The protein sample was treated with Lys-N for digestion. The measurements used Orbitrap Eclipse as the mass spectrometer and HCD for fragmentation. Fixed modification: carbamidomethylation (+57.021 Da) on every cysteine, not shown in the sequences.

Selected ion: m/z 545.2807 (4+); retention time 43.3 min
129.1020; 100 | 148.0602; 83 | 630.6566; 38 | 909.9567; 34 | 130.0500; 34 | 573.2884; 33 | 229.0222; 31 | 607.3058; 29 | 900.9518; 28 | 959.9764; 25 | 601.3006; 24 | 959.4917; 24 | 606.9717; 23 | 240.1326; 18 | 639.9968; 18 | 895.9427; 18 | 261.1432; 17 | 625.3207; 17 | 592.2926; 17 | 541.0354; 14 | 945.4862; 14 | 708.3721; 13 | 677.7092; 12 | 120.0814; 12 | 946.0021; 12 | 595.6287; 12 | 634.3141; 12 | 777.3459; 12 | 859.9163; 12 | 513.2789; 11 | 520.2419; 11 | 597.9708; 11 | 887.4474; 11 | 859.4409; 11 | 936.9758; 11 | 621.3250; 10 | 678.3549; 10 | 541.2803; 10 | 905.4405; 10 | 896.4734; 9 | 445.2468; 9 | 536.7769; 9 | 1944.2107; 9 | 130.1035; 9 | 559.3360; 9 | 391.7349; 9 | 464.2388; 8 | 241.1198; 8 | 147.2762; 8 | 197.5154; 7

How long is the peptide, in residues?
It contains 18 residues.

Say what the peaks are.
148.0602 -> y1 +E; 261.1432 -> y2 +L; 573.2884 -> y10²⁺; 887.4474 -> y15²⁺; 520.2419 -> b4; 777.3459 -> b6 +QE; 905.4405 -> b7 +K; 859.4409 -> b14²⁺; 909.9567 -> b15²⁺ +T; 606.9717 -> b15³⁺; 959.4917 -> b16²⁺ +V; 639.9968 -> b16³⁺; 130.0500 -> y1-H2O; 240.1326 -> b2-H2O; 241.1198 -> b2-NH3; 601.3006 -> b10-NH3²⁺; 900.9518 -> b15-H2O²⁺; 541.0354 -> precursor-NH3⁴⁺; 120.0814 -> imm(F); 607.3058 -> b15³⁺ 13C

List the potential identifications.
KEFDQEKKANDRLDTVLE
Match probability: 99%

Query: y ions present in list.
y1, y2, y10 and y15.

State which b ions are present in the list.
b4, b6, b7, b14, b15 and b16.

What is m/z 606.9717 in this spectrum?
m/z: 606.9717 | Ion: b15³⁺ | Description: the first 15 residues (KEFDQEKKANDRLDT), charge 3+

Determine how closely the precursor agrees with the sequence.
The deviation from the calculated m/z of 545.2814 is -1.3 ppm.